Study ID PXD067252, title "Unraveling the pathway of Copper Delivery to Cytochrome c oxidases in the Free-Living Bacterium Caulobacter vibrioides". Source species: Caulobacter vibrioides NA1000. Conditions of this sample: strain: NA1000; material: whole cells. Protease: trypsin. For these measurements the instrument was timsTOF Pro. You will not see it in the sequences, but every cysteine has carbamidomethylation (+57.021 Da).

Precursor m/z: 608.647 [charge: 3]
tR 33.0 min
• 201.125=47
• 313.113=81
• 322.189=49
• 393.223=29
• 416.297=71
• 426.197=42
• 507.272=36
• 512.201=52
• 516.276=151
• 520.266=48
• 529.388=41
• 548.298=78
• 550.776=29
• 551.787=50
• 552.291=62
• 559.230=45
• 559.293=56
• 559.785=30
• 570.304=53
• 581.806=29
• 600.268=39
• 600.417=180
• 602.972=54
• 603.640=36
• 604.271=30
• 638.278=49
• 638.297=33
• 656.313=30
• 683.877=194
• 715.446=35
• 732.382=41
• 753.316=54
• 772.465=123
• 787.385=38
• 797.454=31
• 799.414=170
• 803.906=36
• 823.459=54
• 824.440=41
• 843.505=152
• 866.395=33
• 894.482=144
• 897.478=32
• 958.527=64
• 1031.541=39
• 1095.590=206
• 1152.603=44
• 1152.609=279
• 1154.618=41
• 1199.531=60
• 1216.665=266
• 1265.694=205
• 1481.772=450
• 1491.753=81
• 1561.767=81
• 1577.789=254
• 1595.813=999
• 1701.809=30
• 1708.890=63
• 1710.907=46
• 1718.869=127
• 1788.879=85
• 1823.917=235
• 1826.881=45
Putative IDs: {"DINDTLGHDAGDALLKR": "99%"}
Modified residues: none
Formula: C76H126N24O28
Theoretical neutral mass: 1822.9173 Da
Explained intensity: 61%
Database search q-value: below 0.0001
Species: Caulobacter vibrioides
Neutral mass: 1822.919 Da
Residues the ladder does not order: L15-R17
Fragment ions:
• 201.125=47 [a2]
• 313.113=81 [none]
• 322.189=49 [none]
• 393.223=29 [none]
• 416.297=71 [y3]
• 426.197=42 [none]
• 507.272=36 [none]
• 512.201=52 [none]
• 516.276=151 [none]
• 520.266=48 [none]
• 529.388=41 [y4]
• 548.298=78 [y10^2]
• 550.776=29 [none]
• 551.787=50 [none]
• 552.291=62 [none]
• 559.230=45 [b5]
• 559.293=56 [none]
• 559.785=30 [none]
• 570.304=53 [y16^3]
• 581.806=29 [none]
• 600.268=39 [none]
• 600.417=180 [y5]
• 602.972=54 [p-17^3]
• 603.640=36 [none]
• 604.271=30 [none]
• 638.278=49 [none]
• 638.297=33 [none]
• 656.313=30 [none]
• 683.877=194 [y13^2]
• 715.446=35 [y6]
• 732.382=41 [y14-18^2]
• 753.316=54 [none]
• 772.465=123 [y7]
• 787.385=38 [none]
• 797.454=31 [none]
• 799.414=170 [none]
• 803.906=36 [none]
• 823.459=54 [none]
• 824.440=41 [none]
• 843.505=152 [y8]
• 866.395=33 [b8]
• 894.482=144 [none]
• 897.478=32 [none]
• 958.527=64 [y9]
• 1031.541=39 [none]
• 1095.590=206 [y10]
• 1152.603=44 [none]
• 1152.609=279 [y11]
• 1154.618=41 [none]
• 1199.531=60 [none]
• 1216.665=266 [none]
• 1265.694=205 [y12]
• 1481.772=450 [y14]
• 1491.753=81 [none]
• 1561.767=81 [none]
• 1577.789=254 [y15-18]
• 1595.813=999 [y15]
• 1701.809=30 [none]
• 1708.890=63 [y16]
• 1710.907=46 [none]
• 1718.869=127 [none]
• 1788.879=85 [none]
• 1823.917=235 [p]
• 1826.881=45 [none]